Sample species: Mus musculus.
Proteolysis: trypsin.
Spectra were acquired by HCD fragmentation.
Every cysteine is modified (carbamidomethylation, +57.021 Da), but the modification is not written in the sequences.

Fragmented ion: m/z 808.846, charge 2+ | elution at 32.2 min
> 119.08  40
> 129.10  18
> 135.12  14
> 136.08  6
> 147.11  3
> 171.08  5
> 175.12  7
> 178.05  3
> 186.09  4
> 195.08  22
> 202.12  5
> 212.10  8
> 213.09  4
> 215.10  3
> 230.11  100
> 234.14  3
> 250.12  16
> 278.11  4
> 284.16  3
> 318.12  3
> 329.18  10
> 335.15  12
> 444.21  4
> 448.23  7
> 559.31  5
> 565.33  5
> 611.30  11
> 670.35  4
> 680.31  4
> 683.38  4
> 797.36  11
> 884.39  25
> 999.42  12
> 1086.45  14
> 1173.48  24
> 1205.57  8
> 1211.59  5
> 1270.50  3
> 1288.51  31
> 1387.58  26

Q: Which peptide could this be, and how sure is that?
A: TQVDSSDSGEYICR
Assignment confidence: 0.99

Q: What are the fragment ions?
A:
mz,ion
136.08,immonium Y
175.12,y(1)
202.12,a(2)
212.10,b(2)-H2O
213.09,b(2)-NH3
215.10,internal VD
230.11,b(2)
318.12,y(2)-NH3
329.18,b(3)
335.15,y(2)
444.21,b(4)
448.23,y(3)
611.30,y(4)
797.36,y(6)
884.39,y(7)
999.42,y(8)
1086.45,y(9)
1173.48,y(10)
1270.50,y(11)-H2O
1288.51,y(11)
1387.58,y(12)

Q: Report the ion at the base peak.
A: The peak at m/z 230.11 comes from b(2), that is, the first 2 residues (TQ), charge 1+.

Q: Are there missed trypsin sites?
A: None present.

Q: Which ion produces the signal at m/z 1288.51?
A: The peak at m/z 1288.51 comes from y(11), that is, the last 11 residues (DSSDSGEYICR), charge 1+.

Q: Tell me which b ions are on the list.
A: b2, b3 and b4.